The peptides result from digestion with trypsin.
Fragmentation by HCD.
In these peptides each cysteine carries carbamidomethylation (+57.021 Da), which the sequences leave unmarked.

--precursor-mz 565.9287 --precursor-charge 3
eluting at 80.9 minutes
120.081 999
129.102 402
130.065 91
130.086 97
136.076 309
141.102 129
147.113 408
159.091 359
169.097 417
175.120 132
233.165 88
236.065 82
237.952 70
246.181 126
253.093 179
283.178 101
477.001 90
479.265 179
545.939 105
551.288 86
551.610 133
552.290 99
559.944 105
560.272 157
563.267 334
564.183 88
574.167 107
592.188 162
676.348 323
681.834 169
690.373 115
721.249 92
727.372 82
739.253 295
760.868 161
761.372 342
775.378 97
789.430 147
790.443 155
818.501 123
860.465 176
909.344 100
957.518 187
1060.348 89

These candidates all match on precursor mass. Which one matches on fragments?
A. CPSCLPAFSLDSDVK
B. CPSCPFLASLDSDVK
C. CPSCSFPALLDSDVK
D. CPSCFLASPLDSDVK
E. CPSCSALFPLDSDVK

Answer: C
b and y ions matched: 4 for A, 4 for B, 10 for C, 4 for D and 5 for E.

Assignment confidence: almost certain
Ions assigned:
147.11,y1
246.18,y2
563.27,y5
676.35,y6
789.43,y7
860.47,y8
957.52,y9
479.27,y9++
592.19,b5
739.25,b6
129.10,y1-H2O
130.09,y1-NH3
574.17,b5-H2O
721.25,b6-H2O
141.10,PA-CO internal
169.10,PA internal
120.08,imm F